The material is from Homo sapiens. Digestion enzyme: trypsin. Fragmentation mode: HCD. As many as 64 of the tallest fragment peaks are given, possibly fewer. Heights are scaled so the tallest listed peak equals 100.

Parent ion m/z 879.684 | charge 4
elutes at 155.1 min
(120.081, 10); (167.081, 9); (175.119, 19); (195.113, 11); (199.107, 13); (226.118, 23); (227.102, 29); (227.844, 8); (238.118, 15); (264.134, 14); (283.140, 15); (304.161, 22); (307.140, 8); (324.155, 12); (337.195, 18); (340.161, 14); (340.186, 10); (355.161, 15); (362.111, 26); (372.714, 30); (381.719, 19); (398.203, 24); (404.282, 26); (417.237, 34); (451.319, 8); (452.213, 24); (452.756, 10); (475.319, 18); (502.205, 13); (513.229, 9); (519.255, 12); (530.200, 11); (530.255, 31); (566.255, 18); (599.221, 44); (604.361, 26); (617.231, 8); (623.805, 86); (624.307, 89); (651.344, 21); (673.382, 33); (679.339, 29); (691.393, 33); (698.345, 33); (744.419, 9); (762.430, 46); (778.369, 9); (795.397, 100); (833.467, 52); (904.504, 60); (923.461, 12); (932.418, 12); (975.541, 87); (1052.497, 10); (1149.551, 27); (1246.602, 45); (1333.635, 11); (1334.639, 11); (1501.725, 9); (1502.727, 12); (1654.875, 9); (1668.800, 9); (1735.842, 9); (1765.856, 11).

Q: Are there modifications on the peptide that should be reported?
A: Yes, record a TMTpro tag on the N-terminus and phosphorylation on S18.

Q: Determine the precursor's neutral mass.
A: 3514.707 Da, from (m/z − 1.00728) × 4.

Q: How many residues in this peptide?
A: 32 residues.

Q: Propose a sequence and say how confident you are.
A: {"[+304.2071]-VAESAAAAPQGGPELPPS[+79.9663]PASPPEQPPAPEER": "firm, 99%"}

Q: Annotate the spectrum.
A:
175.119  y1
195.113  internal-PP
199.107  internal-PE-CO
226.118  internal-PQ
227.102  internal-PE
283.140  internal-PQG
304.161  y2
324.155  internal-PPE
340.161  internal-PQGG
340.186  internal-PEL
355.161  internal-PEQ
362.111  internal-PPS[+79.9663]
398.203  y7++
404.282  b1
452.213  internal-PPEQ
475.319  b2
513.229  y4-NH3
530.200  internal-PPS[+79.9663]PA
530.255  y4
566.255  internal-PQGGPE
604.361  b3
617.231  internal-PPS[+79.9663]PAS
623.805  y11++
624.307  y11++ isotope
673.382  b4-H2O
691.393  b4
698.345  y6
744.419  b5-H2O
762.430  b5
778.369  y7-NH3
795.397  y7
833.467  b6
904.504  b7
923.461  y8
975.541  b8
1052.497  y9
1149.551  y10
1246.602  y11
1333.635  y12
1334.639  y12 isotope
1501.725  y14
1502.727  y14 isotope

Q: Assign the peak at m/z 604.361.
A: mz=604.361; ion=b3; description=the first 3 residues (VAE), charge 1+

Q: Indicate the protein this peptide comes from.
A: PWWP domain-containing protein 2A (PWWP2A, Q96N64), residues 99 to 130.

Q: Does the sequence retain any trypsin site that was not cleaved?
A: None present.